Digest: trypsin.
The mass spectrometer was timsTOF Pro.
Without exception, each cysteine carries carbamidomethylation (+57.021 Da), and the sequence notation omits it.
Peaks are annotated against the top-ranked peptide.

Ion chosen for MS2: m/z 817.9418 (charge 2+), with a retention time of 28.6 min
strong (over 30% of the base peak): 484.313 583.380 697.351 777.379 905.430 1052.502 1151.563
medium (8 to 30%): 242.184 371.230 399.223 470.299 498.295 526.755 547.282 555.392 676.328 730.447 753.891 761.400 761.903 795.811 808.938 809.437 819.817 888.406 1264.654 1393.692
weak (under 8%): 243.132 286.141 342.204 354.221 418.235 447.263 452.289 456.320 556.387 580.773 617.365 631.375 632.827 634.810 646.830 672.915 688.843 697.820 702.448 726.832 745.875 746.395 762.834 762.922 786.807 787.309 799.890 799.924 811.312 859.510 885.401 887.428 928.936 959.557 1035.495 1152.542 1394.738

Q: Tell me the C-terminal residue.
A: The residue is lysine (K).

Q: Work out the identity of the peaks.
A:
y3: 418.235
y4: 547.282
y5: 676.328
y6: 777.379
y7: 905.430
y8: 1052.502
y8++: 526.755
y9: 1151.563
y10: 1264.654
y10++: 632.827
y11: 1393.692
y11++: 697.351
y12++: 761.400
b2: 242.184
b3: 371.230
b4: 484.313
b5: 583.380
b6: 730.447
b8: 959.557
y7-H2O: 887.428
y7-NH3: 888.406
y11-NH3++: 688.843
a4: 456.320
p-H2O++: 808.938
p-NH3++: 809.437
int EL: 243.132
int ELV: 342.204
int KELV: 470.299
y12++ M+1: 761.903

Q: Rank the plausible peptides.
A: {"LKELVFQTEEDRK": 0.99}

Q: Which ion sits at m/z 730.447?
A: m/z 730.447 is b6: the first 6 residues (LKELVF), charge 1+.

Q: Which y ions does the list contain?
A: y3, y4, y5, y6, y7, y8, y9, y10, y11 and y12.

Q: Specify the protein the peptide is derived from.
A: Myosin heavy chain (EDS130_LOCUS12759, A0A814DMT6, Adineta ricciae), residues 1990 to 2002; it is shared, with other genes numbering 2.